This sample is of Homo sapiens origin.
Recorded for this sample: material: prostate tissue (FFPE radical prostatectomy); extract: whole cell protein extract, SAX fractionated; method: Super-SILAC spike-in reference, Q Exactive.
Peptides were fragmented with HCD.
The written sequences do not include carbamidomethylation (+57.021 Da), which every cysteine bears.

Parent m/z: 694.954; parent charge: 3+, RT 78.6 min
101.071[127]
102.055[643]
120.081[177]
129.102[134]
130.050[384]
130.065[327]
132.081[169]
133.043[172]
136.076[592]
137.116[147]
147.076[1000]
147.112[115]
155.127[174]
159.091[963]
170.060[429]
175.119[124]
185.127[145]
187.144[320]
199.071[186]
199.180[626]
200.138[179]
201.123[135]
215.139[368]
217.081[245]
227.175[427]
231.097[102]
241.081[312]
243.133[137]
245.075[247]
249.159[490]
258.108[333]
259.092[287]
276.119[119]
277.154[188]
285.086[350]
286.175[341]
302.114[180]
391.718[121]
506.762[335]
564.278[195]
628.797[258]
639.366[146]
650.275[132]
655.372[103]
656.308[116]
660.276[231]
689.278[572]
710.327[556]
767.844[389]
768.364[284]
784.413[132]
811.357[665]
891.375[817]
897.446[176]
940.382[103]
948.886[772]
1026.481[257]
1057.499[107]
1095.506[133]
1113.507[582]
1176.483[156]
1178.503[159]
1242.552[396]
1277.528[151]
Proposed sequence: WDCSDYEDTEERPRPQ
Confidence in the match: almost certain
Modifications: only the fixed ones
Calculated mass: 2081.8385 Da
Bonds covered: 10 of 15
Source protein: Anoctamin-7 (ANO7, Q6IWH7)
Location: 452-467
Species: Homo sapiens
Residues whose order the peaks leave open: T9-E10, E11-P15
Marked peaks: imm Q 101.071, imm E 102.055, y(1)-NH3 130.050, imm C(cam) 133.043, imm Y 136.076, y(1) 147.076, imm W 159.091, internal-DT-H2O 199.071, internal-DT 217.081, internal-TE 231.097, internal-EE-H2O 241.081, internal-ED 245.075, internal-EE 259.092, b(2) 302.114, y(6) 2+ 391.718, y(8) 2+ 506.762, y(9) 2+ 564.278, y(10) 2+ 628.797, precursor-NH3 3+ 689.278, y(11) 2+ 710.327, y(12) 2+ 767.844, y(13) 2+ 811.357, y(14) 2+ 891.375, y(15)-NH3 2+ 940.382, y(15) 2+ 948.886